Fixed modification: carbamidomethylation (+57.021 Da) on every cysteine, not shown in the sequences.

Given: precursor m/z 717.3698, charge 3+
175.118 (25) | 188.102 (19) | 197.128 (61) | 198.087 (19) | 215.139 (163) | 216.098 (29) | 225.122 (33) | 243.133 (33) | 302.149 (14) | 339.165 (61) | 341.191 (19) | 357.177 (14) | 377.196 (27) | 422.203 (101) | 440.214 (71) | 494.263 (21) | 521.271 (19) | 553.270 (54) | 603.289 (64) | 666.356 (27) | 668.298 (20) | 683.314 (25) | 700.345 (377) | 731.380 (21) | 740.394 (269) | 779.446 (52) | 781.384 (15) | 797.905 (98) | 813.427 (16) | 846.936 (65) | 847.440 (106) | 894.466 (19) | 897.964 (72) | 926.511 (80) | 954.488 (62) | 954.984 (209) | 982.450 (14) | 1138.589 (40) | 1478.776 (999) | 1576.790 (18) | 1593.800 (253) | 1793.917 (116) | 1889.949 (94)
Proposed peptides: {"ELNTVDPSRPDLLPPEMAR": "99%"}
Chemical formula: C92H152N26O31S; Explained intensity: 75%; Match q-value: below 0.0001; Organism: Sordaria macrospora; Order not fixed by the main ion series: E1-L2, P7-R9, P15-E16, M17-A18
Annotation: 1478.776 [y13] | 700.345 [y6] | 1593.800 [y14] | 215.139 [a2] | 1793.917 [y16] | 847.440 [y15(2+)+i] | 1889.949 [y17-H2O] | 926.511 [y8] | 440.214 [b4-H2O] | 846.936 [y15(2+)] | 603.289 [y5] | 954.488 [y17(2+)] | 339.165 [b3-H2O] | 553.270 [internal PSRPD] | 1138.589 [y10] | 243.133 [b2] | 225.122 [b2-H2O] | 216.098 [internal NT] | 377.196 [y3] | 666.356 [internal PSRPDL] | 683.314 [y6-NH3] | 175.118 [y1] | 731.380 [y13-NH3(2+)] | 341.191 [internal PSR] | 188.102 [internal NT-CO] | 198.087 [internal NT-H2O] | 521.271 [y9(2+)] | 813.427 [y7] | 302.149 [y5(2+)] | 357.177 [b3]

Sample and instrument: Sample organism: Sordaria macrospora. The sample: strain: R19027 (wild type); genotype: wild type; genome: PRJNA391581; material: mycelium; time: 7 days; medium: BMM liquid medium; method: trypsin digestion, pH 8. Digestion: trypsin.